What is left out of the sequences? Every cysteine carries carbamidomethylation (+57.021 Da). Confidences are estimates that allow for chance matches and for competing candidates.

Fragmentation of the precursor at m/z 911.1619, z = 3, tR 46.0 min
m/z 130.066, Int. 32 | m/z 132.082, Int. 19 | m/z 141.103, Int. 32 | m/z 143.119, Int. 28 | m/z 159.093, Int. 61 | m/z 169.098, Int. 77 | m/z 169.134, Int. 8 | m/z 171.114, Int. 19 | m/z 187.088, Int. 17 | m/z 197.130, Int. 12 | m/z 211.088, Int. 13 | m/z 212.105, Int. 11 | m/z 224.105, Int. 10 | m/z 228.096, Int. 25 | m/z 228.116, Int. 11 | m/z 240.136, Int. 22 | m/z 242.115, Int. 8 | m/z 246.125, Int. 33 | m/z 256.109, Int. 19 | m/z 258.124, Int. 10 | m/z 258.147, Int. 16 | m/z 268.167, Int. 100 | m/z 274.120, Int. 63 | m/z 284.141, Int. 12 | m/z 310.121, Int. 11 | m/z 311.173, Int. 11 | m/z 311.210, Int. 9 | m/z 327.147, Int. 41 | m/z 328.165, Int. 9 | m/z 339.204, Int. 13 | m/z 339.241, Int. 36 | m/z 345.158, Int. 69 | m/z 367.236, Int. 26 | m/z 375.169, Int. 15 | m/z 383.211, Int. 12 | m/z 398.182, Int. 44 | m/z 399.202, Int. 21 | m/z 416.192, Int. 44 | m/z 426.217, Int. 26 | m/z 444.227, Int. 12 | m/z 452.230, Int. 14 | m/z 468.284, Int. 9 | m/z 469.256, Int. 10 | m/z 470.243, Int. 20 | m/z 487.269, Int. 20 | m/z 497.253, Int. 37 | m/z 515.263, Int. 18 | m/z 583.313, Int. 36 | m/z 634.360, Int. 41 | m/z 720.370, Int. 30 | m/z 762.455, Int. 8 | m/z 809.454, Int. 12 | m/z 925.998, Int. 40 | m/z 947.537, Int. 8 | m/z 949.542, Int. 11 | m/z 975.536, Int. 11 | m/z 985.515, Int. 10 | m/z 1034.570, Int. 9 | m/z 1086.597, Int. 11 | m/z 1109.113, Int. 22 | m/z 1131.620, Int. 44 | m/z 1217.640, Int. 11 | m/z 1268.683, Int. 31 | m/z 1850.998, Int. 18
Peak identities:
143.119  a2
159.093  W immonium
171.114  b2
224.105  PGS-18 internal
240.136  b3-18
242.115  PGS internal
258.147  b3
268.167  PAV internal
327.147  SWA-18 internal
339.204  APAV internal
345.158  SWA internal
367.236  PAVV internal
375.169  PNY internal
426.217  b4-18
444.227  b4
468.284  PGSLI internal
487.269  a5
497.253  b5-18
515.263  b5
583.313  PGSLID internal
634.360  y5
762.455  y6
925.998  y17(2+)
947.537  y8
975.536  y18(2+)
985.515  b20(2+)
1034.570  y9
1109.113  y21(2+)
1131.620  y10
1268.683  y11
1850.998  y17
Sequence: AVSWAPAVVPGSLIDHPSGQKPNYIK, probability 90%
Elemental formula: C126H195N33O35 | Monoisotopic mass: 2730.4493 Da | Precursor error: +5.3 ppm | Protein: Protein SEC13 homolog (SEC13, P55735) | Organism: Homo sapiens | Order not shown by the fragments: A1-V2, P6-V8, P10-D15, G19-Q20, P22-K26

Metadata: Biological source: Homo sapiens. Fragmentation = HCD.